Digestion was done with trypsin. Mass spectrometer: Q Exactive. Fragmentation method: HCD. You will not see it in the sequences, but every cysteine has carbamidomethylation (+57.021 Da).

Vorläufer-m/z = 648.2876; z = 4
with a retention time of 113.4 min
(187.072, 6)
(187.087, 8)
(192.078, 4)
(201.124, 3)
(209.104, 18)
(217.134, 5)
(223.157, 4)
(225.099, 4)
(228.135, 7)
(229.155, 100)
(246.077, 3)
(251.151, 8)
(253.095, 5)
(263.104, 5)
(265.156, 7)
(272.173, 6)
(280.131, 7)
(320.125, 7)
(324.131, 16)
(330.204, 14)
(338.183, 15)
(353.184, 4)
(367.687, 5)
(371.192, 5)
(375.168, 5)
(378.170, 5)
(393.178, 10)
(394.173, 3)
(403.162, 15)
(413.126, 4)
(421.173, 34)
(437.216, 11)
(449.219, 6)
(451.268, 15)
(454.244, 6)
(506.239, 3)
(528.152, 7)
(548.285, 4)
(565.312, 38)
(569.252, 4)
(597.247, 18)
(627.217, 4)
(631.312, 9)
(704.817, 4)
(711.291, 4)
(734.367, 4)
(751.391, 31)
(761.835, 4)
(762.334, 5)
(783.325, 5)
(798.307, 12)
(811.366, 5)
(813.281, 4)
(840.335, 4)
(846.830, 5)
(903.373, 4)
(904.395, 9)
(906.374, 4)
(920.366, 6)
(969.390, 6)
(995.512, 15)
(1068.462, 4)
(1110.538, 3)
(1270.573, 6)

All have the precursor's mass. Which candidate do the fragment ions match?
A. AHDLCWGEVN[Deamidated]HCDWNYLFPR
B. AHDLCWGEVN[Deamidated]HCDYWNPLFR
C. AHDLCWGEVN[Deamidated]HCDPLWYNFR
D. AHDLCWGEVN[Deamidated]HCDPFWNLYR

Which one? D, AHDLCWGEVN[Deamidated]HCDPFWNLYR. Matched b and y ions stand at 16 for A, 15 for B, 17 for C and 20 for D.

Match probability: 0.90
Fragment matches:
565.31 y4+
751.39 y5+
597.25 b5+
209.10 b2+
324.13 b3+
451.27 y3+
995.51 y7+
338.18 y2+
798.31 b13++
437.22 b4+
904.40 y14++
228.14 internal NL
528.15 internal N[Deamidated]HCD
1270.57 y9+
969.39 b8+
187.07 internal GE
920.37 b15++
367.69 y5-NH3++
811.37 y12++
846.83 b14++
762.33 y11++ M+1
253.10 internal HD
783.33 b6+
761.84 y11++
225.10 internal HD-CO
548.29 y4-NH3+
734.37 y5-NH3+
1068.46 b9+
569.25 a5+
413.13 internal N[Deamidated]HC
1110.54 y8+